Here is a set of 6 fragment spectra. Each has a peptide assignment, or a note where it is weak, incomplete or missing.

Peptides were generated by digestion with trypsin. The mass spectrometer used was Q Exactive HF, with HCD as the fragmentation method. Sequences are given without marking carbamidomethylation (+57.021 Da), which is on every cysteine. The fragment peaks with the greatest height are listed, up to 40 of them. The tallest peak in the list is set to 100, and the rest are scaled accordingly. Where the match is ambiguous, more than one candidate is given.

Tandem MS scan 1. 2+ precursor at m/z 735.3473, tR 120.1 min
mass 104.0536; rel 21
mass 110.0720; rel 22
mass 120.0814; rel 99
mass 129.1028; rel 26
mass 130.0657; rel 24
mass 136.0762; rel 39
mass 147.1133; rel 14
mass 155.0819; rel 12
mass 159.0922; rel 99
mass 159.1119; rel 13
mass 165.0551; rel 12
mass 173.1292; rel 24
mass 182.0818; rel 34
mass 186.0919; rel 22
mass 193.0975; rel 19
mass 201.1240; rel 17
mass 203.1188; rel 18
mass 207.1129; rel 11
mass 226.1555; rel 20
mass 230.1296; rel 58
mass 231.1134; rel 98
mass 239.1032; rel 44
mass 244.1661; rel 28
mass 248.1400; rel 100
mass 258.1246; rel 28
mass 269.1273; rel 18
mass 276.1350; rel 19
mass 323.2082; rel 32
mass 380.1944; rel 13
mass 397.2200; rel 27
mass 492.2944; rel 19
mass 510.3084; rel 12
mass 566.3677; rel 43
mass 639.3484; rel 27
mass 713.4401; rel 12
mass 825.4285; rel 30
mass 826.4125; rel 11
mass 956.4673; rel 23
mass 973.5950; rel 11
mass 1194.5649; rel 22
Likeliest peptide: QFPGNKLEWMGY
Reliability: 0.45
Peak assignments:
104.0536 → imm(M)
120.0814 → imm(F)
136.0762 → imm(Y)
155.0819 → internal-PG
159.0922 → imm(W)
182.0818 → y1
239.1032 → y2
248.1400 → a2
258.1246 → b2-H2O
276.1350 → b2
397.2200 → internal-PGNK
639.3484 → internal-PGNKLE
1194.5649 → y10

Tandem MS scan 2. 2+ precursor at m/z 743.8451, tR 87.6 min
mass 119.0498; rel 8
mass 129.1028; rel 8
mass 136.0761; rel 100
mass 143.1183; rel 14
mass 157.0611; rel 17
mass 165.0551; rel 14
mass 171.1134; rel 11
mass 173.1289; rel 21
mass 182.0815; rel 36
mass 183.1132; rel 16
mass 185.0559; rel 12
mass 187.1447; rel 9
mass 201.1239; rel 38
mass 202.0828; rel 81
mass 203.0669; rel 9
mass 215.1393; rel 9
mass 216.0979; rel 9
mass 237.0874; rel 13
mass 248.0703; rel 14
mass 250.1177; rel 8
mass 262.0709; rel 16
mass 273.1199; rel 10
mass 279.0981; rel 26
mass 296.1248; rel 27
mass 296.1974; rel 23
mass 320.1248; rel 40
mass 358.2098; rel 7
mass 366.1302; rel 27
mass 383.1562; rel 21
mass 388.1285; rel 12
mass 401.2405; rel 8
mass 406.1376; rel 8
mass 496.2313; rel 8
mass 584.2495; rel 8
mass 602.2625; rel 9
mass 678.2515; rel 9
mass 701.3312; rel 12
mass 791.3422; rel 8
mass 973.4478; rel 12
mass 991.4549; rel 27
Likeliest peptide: VTISCSASQGISNY
Reliability: 0.90
Chemical formula: C61H99N17O24S
Calculated monoisotopic mass: 1485.6770 Da
Backbone bonds with an ion: 6 of 13
Cleavage: one end was not made by the enzyme
Peak assignments:
136.0761 → imm(Y)
143.1183 → internal-GI-CO
171.1134 → internal-GI
173.1289 → a2
182.0815 → y1
183.1132 → b2-H2O
187.1447 → internal-TI-CO
201.1239 → b2
202.0828 → internal-SN
215.1393 → internal-TI
216.0979 → internal-SQ
248.0703 → internal-SC
273.1199 → internal-SQG
279.0981 → y2-NH3
296.1248 → y2
296.1974 → b3-H2O
366.1302 → y3-NH3
383.1562 → y3
401.2405 → b4
406.1376 → internal-SCSA
701.3312 → b7-H2O
973.4478 → b10-H2O
991.4549 → b10

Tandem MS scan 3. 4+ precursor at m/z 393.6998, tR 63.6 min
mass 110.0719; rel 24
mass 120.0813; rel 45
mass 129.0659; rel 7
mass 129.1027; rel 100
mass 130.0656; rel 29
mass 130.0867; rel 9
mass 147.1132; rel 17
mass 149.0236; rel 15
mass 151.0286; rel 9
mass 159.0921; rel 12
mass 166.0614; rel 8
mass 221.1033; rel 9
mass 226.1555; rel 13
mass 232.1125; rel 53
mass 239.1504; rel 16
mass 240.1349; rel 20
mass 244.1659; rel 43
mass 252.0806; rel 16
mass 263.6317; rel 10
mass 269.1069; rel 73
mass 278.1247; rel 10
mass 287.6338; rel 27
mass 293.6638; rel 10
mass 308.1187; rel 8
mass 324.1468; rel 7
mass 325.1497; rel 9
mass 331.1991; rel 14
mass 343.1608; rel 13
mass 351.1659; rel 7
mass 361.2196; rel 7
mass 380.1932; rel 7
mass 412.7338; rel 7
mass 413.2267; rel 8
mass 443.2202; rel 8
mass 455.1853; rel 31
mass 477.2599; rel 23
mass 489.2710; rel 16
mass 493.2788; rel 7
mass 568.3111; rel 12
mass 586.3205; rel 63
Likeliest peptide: MHWFQQKPGTSPK
Reliability: 0.99
Chemical formula: C72H106N20O18S
Calculated monoisotopic mass: 1570.7715 Da
Backbone bonds with an ion: 7 of 12
Cleavage: one end was not made by the enzyme
Peak assignments:
110.0719 → imm(H)
120.0813 → imm(F)
129.1027 → y1-H2O
130.0867 → y1-NH3
147.1132 → y1
159.0921 → imm(W)
226.1555 → y2-H2O
244.1659 → y2
269.1069 → b2
293.6638 → y6++
324.1468 → internal-HW
331.1991 → y3
343.1608 → internal-PGTS
412.7338 → y8-H2O++
413.2267 → y8-NH3++
455.1853 → b3
477.2599 → y9-NH3++
489.2710 → y5
568.3111 → y6-H2O
586.3205 → y6

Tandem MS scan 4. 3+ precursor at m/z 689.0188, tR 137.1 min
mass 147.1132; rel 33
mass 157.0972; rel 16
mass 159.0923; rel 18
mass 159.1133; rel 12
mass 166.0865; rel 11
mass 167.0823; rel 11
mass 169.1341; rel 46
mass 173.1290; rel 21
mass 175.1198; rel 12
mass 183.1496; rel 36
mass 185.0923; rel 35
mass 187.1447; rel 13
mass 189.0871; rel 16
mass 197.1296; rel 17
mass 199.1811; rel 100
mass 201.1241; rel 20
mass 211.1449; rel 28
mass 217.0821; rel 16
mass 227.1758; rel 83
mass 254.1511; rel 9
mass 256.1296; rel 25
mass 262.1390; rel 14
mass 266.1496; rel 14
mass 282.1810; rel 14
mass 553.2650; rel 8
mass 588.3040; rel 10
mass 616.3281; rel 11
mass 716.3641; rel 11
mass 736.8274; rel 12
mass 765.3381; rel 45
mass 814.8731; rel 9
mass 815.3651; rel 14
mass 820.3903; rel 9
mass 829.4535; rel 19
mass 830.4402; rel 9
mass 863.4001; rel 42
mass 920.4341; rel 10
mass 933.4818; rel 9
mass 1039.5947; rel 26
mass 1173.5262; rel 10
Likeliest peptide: LILPVGPAGGNQMLEQYDK and a sodium ion in place of a proton (+21.982 Da), position not fixed by the fragments
Reliability: 0.40
Peak assignments:
147.1132 → y1
199.1811 → a2
227.1758 → b2
254.1511 → internal-PVG
262.1390 → y2
553.2650 → y4
736.8274 → y13++
765.3381 → y14++
814.8731 → y15++
863.4001 → y16++

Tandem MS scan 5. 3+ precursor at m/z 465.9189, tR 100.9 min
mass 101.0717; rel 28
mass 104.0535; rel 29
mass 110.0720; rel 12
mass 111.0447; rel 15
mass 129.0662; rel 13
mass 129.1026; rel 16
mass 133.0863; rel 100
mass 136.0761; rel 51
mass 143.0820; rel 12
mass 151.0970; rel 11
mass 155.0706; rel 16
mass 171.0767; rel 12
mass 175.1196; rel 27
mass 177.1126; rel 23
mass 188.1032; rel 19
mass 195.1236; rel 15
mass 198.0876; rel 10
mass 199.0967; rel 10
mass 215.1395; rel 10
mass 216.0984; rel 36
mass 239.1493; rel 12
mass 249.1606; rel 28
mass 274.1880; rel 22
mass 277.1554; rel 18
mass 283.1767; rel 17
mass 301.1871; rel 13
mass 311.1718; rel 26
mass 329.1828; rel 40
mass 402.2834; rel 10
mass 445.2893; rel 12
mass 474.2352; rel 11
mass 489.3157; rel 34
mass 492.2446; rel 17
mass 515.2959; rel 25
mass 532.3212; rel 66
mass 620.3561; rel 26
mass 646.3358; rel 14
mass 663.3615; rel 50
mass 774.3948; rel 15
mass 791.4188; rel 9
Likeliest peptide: NTLYLQMSK(carb)VR
Reliability: 0.90
Chemical formula: C60H102N18O18S
Calculated monoisotopic mass: 1394.7340 Da
Backbone bonds with an ion: 9 of 10
Peak assignments:
101.0717 → imm(Q)
104.0535 → imm(M)
136.0761 → imm(Y)
175.1196 → y1
188.1032 → a2
198.0876 → b2-H2O
215.1395 → internal-TL
216.0984 → b2
249.1606 → internal-LY-CO
274.1880 → y2
277.1554 → internal-LY
301.1871 → a3
311.1718 → b3-H2O
329.1828 → b3
445.2893 → y3
474.2352 → b4-H2O
492.2446 → b4
515.2959 → y4-NH3
532.3212 → y4
646.3358 → y5-NH3
663.3615 → y5
774.3948 → y6-NH3
791.4188 → y6

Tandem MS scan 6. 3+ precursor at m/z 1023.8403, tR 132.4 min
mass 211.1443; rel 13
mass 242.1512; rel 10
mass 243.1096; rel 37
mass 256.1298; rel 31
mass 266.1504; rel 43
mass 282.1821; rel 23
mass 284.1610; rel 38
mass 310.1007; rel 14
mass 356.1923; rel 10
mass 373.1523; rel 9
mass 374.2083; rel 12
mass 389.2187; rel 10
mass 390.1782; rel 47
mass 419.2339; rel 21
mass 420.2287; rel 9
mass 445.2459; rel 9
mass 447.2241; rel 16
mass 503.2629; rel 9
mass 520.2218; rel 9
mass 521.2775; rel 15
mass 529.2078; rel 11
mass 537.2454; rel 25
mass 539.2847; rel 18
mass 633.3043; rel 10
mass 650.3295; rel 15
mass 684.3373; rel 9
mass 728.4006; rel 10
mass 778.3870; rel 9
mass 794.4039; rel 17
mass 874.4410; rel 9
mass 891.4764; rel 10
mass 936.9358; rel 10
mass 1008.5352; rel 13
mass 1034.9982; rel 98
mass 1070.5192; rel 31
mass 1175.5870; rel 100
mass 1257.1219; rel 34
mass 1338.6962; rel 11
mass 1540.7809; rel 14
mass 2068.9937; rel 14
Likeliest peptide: no reliable match